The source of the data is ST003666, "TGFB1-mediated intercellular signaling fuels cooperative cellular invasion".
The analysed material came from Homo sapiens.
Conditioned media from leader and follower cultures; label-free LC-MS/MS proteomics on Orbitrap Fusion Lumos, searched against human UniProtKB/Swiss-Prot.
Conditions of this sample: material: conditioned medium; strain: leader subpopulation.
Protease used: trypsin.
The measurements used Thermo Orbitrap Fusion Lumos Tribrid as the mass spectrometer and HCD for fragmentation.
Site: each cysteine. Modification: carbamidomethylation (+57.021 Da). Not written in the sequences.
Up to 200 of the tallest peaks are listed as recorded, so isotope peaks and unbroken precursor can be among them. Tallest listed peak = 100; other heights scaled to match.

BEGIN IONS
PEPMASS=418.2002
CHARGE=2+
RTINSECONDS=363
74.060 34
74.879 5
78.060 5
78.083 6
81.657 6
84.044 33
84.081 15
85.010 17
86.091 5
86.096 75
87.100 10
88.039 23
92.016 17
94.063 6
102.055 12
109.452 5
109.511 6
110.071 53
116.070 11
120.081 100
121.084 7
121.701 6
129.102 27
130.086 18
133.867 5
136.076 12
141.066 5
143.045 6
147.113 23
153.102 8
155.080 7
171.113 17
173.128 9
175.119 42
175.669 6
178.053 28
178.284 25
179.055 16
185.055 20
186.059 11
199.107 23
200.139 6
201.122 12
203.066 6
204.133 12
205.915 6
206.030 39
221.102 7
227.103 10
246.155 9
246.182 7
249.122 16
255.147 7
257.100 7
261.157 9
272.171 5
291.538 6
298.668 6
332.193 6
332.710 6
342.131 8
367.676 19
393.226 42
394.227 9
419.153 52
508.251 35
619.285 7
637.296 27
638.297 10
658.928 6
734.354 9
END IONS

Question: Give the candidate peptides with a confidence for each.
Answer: TPEDFAR, probability 0.99

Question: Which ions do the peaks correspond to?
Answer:
  175.119 y1 +R
  246.155 y2 +A
  393.226 y3 +F
  508.251 y4 +D
  637.296 y5 +E
  734.354 y6 +P
  367.676 y6++
  199.107 b2 +TP
  619.285 y5-H2O
  74.060 a1
  171.113 a2
  342.131 internal PED
  84.044 E-H2O immonium
  88.039 D immonium
  102.055 E immonium
  120.081 F immonium
  121.084 F immonium isotope
  394.227 y3 isotope
  638.297 y5 isotope

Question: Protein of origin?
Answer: Vacuolar protein sorting-associated protein VTA1 homolog (VTA1, Q9NP79), residues 265 to 271.

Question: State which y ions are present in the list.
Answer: y1, y2, y3, y4, y5 and y6.

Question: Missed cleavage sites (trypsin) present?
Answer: No missed cleavages.